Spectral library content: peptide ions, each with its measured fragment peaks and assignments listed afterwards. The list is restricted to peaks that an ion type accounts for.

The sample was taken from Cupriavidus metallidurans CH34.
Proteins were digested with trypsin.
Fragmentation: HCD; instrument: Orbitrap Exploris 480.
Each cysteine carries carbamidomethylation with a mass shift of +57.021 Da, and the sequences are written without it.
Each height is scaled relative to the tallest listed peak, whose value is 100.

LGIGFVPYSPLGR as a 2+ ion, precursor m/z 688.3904
picco 143.118: 4 a2
picco 171.113: 8 b2
picco 175.118: 7 y1
picco 177.103: 4 int(GF-CO)
picco 205.097: 6 int(GF)
picco 228.134: 9 int(GIG)
picco 232.141: 2 y2
picco 284.198: 2 b3
picco 304.166: 5 int(GFV)
picco 318.181: 5 int(IGF)
picco 341.219: 3 b4
picco 348.157: 2 int(PYS)
picco 395.214: 4 y7 2+
picco 425.251: 6 y4-NH3
picco 442.283: 6 y4
picco 460.291: 6 a5
picco 488.286: 3 b5
picco 512.288: 3 y5-NH3
picco 529.309: 5 y5
picco 692.367: 3 y6
picco 771.416: 2 y7-H2O
picco 772.406: 5 y7-NH3
picco 789.425: 100 y7
picco 871.476: 2 y8-NH3
picco 888.494: 17 y8
picco 1035.565: 6 y9
picco 1092.582: 21 y10
Assignment confidence: secure

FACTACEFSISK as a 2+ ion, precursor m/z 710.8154
picco 191.117: 100 a2
picco 204.079: 15 int(AC-CO)
picco 216.135: 17 y2-H2O
picco 219.113: 70 b2
picco 232.074: 20 int(AC)
picco 234.090: 15 int(CT-CO)
picco 234.145: 61 y2
picco 244.074: 10 int(CT-H2O)
picco 262.084: 17 int(CT)
picco 290.081: 13 int(CE)
picco 347.229: 22 y3
picco 379.143: 16 b3
picco 434.259: 41 y4
picco 437.151: 13 int(CEF)
picco 462.169: 11 int(TACE)
picco 581.330: 35 y5
picco 693.337: 65 y6-NH3
picco 870.400: 51 y7
picco 941.440: 61 y8
picco 1042.484: 52 y9
picco 1202.514: 34 y10
picco 1273.568: 21 y11
Assignment confidence: secure